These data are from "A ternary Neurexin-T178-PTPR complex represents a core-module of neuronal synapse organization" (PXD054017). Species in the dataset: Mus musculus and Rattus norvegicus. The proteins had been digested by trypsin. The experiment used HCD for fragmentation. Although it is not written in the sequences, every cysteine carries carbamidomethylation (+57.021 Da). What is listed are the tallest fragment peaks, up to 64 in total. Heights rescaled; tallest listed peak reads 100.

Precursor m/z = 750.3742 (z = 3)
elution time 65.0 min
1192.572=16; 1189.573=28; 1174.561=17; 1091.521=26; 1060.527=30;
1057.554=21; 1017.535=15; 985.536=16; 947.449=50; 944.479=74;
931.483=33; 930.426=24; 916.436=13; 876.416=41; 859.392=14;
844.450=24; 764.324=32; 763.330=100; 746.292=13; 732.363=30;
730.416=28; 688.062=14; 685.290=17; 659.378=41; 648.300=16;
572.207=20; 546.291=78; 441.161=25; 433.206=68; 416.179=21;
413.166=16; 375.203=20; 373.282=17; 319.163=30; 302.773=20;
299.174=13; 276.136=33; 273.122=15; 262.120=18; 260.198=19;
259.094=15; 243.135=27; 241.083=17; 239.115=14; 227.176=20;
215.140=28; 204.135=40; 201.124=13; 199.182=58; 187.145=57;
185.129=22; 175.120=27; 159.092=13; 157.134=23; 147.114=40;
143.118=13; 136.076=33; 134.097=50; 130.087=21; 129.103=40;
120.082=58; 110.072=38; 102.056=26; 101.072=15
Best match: unknown
Neutral mass: 2248.101 Da